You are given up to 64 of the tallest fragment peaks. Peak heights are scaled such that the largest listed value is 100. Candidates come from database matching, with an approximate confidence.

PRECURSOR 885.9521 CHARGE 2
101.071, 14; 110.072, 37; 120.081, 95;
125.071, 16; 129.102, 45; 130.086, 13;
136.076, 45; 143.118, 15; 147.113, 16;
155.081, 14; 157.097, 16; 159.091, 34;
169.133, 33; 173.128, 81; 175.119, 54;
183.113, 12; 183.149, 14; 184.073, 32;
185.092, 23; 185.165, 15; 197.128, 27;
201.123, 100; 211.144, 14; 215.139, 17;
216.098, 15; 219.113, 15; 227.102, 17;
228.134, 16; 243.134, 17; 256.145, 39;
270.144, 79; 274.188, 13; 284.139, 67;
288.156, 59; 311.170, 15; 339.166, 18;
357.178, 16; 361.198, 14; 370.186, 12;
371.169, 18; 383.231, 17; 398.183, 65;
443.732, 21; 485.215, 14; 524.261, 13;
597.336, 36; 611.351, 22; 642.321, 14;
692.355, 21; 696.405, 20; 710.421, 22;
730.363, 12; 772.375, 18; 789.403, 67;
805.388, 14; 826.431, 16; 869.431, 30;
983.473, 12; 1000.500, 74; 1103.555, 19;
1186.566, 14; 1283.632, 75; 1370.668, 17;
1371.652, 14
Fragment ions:
y1	175.119
y2	361.198
y3	524.261
y5	692.355
y6	789.403
y7++	443.732
y8	1000.500
y10	1283.632
y10++	642.321
y11	1370.668
b2	201.123
b3	288.156
y6-NH3	772.375
y7-NH3	869.431
y8-NH3	983.473
b2-H2O	183.113
b3-H2O	270.144
b4-H2O	383.231
a2	173.128
int. SP-CO	157.097
int. SP	185.092
int. PW-CO	256.145
int. PW	284.139
int. SPW	371.169
int. PWN	398.183
int. SPWN	485.215
Y immonium	136.076
W immonium	159.091
Peptide: SISLSPWNPPPAYWR
Probability: 99%
Mods: none
Elemental formula: C85H119N21O21
Calculated monoisotopic mass: 1769.8889 Da
Error: +0.4 ppm
Matched intensity: 59%
Cleavages seen: 11 of 14
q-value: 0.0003
Order not shown by the fragments: S1-I2, P6-W7, P11-A12

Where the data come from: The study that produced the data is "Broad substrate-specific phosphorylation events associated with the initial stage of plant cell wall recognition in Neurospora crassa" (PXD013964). The sample was taken from Neurospora crassa. Sample details: strain: FGSC 2489; genotype: wild type; medium: Vogel's salts, pre-grown on 2% sucrose; treatment: glucomannodextrins; dose: 2 mM; time: 2 minute. The protease used was trypsin. The instrument used was Q Exactive.